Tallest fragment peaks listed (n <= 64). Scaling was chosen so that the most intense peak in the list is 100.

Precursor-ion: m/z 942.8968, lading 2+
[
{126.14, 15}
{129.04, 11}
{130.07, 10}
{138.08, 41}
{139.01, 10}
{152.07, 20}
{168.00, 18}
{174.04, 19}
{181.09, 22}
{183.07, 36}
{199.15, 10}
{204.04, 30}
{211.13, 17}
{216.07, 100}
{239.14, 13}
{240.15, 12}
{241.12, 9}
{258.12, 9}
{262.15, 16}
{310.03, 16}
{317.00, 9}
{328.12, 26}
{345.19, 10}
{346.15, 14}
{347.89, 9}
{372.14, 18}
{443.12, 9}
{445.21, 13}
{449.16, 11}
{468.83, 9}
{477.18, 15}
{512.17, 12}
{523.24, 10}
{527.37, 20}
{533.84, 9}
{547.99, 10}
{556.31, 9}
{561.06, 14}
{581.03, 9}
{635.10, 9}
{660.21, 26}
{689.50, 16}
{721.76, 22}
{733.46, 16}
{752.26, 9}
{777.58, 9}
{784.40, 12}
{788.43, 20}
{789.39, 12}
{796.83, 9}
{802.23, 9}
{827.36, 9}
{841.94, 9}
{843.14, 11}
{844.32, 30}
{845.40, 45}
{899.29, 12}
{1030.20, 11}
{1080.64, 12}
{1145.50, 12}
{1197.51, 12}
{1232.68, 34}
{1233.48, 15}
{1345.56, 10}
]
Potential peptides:
1. SQEPISNDQKVS(ph)DDDK, 98%
Formula: C72H118N21O36P | Calculated monoisotopic mass: 1883.7786 Da | Precursor error: +0.2 ppm | Cleavages seen: 3 of 15 | Protein match: Protein LYRIC (Mtdh, Q80WJ7) | Species: Mus musculus
Marked peaks:
- b2, 216.07
- y11-H3PO4, 1232.68
- b3-NH3, 328.12
- y6-H3PO4, 660.21
- y7-H3PO4, 788.43
- a5, 527.37
- y2, 262.15
- y11-H3PO4 13C, 1233.48
- y7-H3PO4 13C, 789.39
- y10-H3PO4, 1145.50
- y1-H2O, 129.04
- y12-H3PO4, 1345.56
- b2-NH3, 199.15
- b3, 345.19
- a3, 317.00

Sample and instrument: Sample source (organism): Mus musculus. Source instrument: Orbitrap Fusion Lumos. Fragment m/z values are accurate only to about 0.5.